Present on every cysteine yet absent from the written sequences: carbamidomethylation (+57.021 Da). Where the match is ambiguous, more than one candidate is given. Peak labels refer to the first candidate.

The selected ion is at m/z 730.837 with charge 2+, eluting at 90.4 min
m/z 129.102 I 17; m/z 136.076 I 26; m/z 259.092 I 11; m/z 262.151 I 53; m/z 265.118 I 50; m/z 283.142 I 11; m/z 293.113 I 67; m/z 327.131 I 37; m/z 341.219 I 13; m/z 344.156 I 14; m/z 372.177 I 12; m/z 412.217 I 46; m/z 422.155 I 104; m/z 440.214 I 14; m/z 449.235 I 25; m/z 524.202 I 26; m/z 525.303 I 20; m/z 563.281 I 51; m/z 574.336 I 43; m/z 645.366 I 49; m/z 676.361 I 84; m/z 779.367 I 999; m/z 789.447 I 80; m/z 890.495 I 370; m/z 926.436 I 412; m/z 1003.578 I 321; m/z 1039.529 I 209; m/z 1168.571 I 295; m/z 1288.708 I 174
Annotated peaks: 262.151 [y2]; 926.436 [y8]; 1039.529 [y9]; 1168.571 [y10]; 293.113 [b2]; 422.155 [b3]; 779.367 [b6]; 265.118 [a2]; 259.092 [internal EE]; 372.177 [internal EEL]; 136.076 [imm Y]
Match: YEELFPAFSDSR - probable, 90%
Mods: none
Bond coverage: 5 of 11
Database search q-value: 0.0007
Organism: Homo sapiens
Measured neutral mass: 1459.659 Da

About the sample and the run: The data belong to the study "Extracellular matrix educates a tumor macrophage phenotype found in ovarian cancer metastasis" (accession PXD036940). Organism of origin: Homo sapiens. The sample: clinical group: ovarian cancer metastasis; extract: ECM enrichment, urea solubilization, trypsin digest. Cleavage enzyme: trypsin. The data come from Q Exactive.